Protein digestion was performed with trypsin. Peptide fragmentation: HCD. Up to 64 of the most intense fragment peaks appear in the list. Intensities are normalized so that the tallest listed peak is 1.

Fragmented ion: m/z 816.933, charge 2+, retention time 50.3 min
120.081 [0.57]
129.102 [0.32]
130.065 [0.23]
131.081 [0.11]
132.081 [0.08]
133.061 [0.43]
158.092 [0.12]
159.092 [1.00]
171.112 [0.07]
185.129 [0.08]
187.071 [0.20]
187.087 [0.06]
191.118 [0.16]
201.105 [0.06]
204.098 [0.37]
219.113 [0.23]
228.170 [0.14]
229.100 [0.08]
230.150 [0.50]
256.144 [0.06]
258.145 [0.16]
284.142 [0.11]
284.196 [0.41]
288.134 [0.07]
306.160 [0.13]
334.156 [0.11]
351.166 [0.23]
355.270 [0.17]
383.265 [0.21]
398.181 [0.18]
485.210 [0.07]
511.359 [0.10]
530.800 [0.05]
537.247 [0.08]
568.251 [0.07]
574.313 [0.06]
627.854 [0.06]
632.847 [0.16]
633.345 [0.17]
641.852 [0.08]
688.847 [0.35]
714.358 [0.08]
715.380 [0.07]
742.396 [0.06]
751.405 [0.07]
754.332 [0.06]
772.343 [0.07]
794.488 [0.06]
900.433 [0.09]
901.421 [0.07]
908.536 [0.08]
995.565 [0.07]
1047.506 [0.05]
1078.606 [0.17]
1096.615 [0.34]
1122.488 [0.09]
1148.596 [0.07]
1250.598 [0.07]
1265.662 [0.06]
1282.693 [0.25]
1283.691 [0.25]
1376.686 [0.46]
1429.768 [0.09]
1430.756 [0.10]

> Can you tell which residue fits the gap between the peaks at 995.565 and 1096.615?
The spacing comes out at 101.050. That corresponds to threonine (T), residue mass 101.048.

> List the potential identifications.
{"LGIVKPWNSTWFAN": "confident, 99%"}

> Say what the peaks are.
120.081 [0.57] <F immonium>
129.102 [0.32] <?>
130.065 [0.23] <?>
131.081 [0.11] <?>
132.081 [0.08] <?>
133.061 [0.43] <y1>
158.092 [0.12] <?>
159.092 [1.00] <W immonium>
171.112 [0.07] <b2>
185.129 [0.08] <?>
187.071 [0.20] <y2-NH3>
187.087 [0.06] <?>
191.118 [0.16] <int FA-CO>
201.105 [0.06] <?>
204.098 [0.37] <y2>
219.113 [0.23] <int FA>
228.170 [0.14] <int VK>
229.100 [0.08] <?>
230.150 [0.50] <?>
256.144 [0.06] <?>
258.145 [0.16] <?>
284.142 [0.11] <?>
284.196 [0.41] <b3>
288.134 [0.07] <int TW>
306.160 [0.13] <int WF-CO>
334.156 [0.11] <int WF>
351.166 [0.23] <y3>
355.270 [0.17] <a4>
383.265 [0.21] <b4>
398.181 [0.18] <int PWN>
485.210 [0.07] <int PWNS>
511.359 [0.10] <b5>
530.800 [0.05] <?>
537.247 [0.08] <y4>
568.251 [0.07] <?>
574.313 [0.06] <?>
627.854 [0.06] <?>
632.847 [0.16] <b11-H2O 2+>
633.345 [0.17] <b11-H2O 2+ iso1>
641.852 [0.08] <b11 2+>
688.847 [0.35] <?>
714.358 [0.08] <?>
715.380 [0.07] <b12 2+>
742.396 [0.06] <b13-NH3 2+>
751.405 [0.07] <?>
754.332 [0.06] <?>
772.343 [0.07] <int PWNSTW>
794.488 [0.06] <b7>
900.433 [0.09] <?>
901.421 [0.07] <?>
908.536 [0.08] <b8>
995.565 [0.07] <b9>
1047.506 [0.05] <?>
1078.606 [0.17] <b10-H2O>
1096.615 [0.34] <b10>
1122.488 [0.09] <?>
1148.596 [0.07] <?>
1250.598 [0.07] <y10>
1265.662 [0.06] <b11-NH3>
1282.693 [0.25] <b11>
1283.691 [0.25] <b11 iso1>
1376.686 [0.46] <?>
1429.768 [0.09] <b12>
1430.756 [0.10] <?>

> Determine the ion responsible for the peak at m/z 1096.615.
m/z 1096.615: b10, the first 10 residues (LGIVKPWNST), charge 1+.

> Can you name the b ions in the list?
b2, b3, b4, b5, b7, b8, b9, b10, b11 and b12.

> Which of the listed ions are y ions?
y1, y2, y3, y4 and y10.